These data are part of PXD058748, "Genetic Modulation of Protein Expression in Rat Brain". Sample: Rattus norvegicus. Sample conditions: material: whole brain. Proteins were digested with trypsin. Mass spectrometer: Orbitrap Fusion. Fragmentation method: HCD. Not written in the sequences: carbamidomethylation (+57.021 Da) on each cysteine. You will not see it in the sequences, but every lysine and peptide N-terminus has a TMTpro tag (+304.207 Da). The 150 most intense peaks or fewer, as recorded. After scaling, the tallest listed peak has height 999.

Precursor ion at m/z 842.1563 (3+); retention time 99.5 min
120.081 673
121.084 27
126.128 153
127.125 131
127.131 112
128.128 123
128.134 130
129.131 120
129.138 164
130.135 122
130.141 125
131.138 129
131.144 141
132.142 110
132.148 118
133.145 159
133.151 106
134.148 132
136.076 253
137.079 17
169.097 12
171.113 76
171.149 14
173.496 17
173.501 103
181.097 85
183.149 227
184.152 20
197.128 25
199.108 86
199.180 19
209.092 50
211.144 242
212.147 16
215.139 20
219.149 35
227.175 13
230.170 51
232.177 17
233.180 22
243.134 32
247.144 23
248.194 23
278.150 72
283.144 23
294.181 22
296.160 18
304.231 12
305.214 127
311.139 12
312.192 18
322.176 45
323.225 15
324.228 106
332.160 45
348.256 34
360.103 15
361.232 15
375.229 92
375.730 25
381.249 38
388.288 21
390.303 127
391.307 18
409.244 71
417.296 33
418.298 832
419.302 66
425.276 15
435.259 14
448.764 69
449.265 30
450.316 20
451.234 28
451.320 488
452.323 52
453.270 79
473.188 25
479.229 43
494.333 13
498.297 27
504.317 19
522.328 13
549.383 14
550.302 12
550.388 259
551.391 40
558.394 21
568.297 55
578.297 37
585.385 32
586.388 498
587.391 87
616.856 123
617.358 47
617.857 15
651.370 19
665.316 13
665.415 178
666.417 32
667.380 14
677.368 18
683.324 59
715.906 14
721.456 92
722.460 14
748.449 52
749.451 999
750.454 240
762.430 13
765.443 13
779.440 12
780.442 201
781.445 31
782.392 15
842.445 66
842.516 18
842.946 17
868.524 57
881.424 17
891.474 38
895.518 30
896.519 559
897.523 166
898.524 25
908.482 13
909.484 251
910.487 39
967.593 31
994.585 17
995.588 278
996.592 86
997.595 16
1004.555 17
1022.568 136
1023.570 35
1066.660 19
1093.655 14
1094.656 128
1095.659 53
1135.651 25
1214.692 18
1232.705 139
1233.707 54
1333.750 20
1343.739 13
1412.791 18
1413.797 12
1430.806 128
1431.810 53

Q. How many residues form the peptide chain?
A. Its length is 17 residues.

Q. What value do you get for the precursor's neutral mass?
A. Neutral mass: 2523.447 Da; formula: (m/z − 1.00728) × 3.

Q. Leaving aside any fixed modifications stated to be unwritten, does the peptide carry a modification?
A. None.

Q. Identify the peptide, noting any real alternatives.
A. LPAYFVVPTPLLEDDVK
Probability: 0.99
Could also be: nothing close

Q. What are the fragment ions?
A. [(749.451, "b4+"), (418.298, "b1+"), (120.081, "Imm-F"), (896.519, "b5+"), (586.388, "b3+"), (451.320, "y1+"), (995.588, "b6+"), (550.388, "y2+"), (136.076, "Imm-Y"), (909.484, "y5+"), (211.144, "internal PL"), (750.454, "b4+ M+1"), (183.149, "internal PL-CO"), (780.442, "y4+"), (665.415, "y3+"), (897.523, "b5+ M+1"), (129.138, "reporter ion"), (133.145, "reporter ion"), (126.128, "reporter ion"), (131.144, "reporter ion"), (1232.705, "y8+"), (1022.568, "y6+"), (134.148, "reporter ion"), (127.125, "reporter ion"), (128.134, "reporter ion"), (131.138, "reporter ion"), (1430.806, "y10+"), (1094.656, "b7+"), (305.214, "whole tag"), (390.303, "a1+"), (130.141, "reporter ion"), (128.128, "reporter ion"), (616.856, "y8++"), (130.135, "reporter ion"), (129.131, "reporter ion"), (132.148, "reporter ion"), (127.131, "reporter ion"), (132.142, "reporter ion"), (133.151, "reporter ion"), (324.228, "internal PLL"), (721.456, "a4+"), (587.391, "b3+ M+1"), (199.108, "internal PT"), (996.592, "b6+ M+1"), (181.097, "internal PT-H2O"), (453.270, "internal PLLE"), (171.113, "internal PT-CO"), (278.150, "internal PTP-H2O"), (409.244, "internal PTPL"), (419.302, "b1+ M+1"), (683.324, "internal PLLEDD"), (868.524, "a5+"), (568.297, "internal PLLED"), (1233.707, "y8+ M+1"), (1095.659, "b7+ M+1"), (1431.810, "y10+ M+1"), (452.323, "y1+ M+1"), (617.358, "y8++ M+1"), (332.160, "internal PAY"), (479.229, "internal PAYF"), (551.391, "y2+ M+1"), (910.487, "y5+ M+1"), (891.474, "y5-H2O+"), (578.297, "internal PAYFV"), (219.149, "internal FV-CO"), (1023.570, "y6+ M+1"), (243.134, "internal LE"), (666.417, "y3+ M+1"), (967.593, "a6+"), (781.445, "y4+ M+1"), (121.084, "Imm-F M+1"), (898.524, "b5+ M+2"), (197.128, "internal VP"), (1135.651, "y7+"), (473.188, "internal LEDD"), (283.144, "internal YF-CO"), (247.144, "internal FV"), (294.181, "internal TPL-H2O"), (558.394, "a3+"), (215.139, "internal LE-CO"), (1333.750, "y9+"), (184.152, "internal PL-CO M+1"), (651.370, "internal PTPLLE"), (1066.660, "a7+"), (199.180, "internal LL-CO"), (296.160, "internal PTP"), (391.307, "a1+ M+1"), (1412.791, "y10-H2O+"), (677.368, "internal PAYFVV"), (312.192, "internal TPL"), (1214.692, "y8-H2O+"), (1004.555, "y6-H2O+"), (137.079, "Imm-Y M+1"), (212.147, "internal PL M+1"), (997.595, "b6+ M+2"), (617.857, "y8++ M+2"), (360.103, "internal EDD"), (425.276, "internal TPLL"), (715.906, "y10++"), (722.460, "a4+ M+1"), (667.380, "y9++"), (765.443, "y11++"), (762.430, "y4-H2O+"), (522.328, "internal PTPLL"), (227.175, "internal LL"), (311.139, "internal YF"), (1413.797, "y10-H2O+ M+1"), (169.097, "internal PA")]

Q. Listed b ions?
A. b1, b3, b4, b5, b6 and b7.

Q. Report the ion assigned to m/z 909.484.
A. m/z 909.484 is labelled y5+, which refers to the last 5 residues (EDDVK), charge 1+.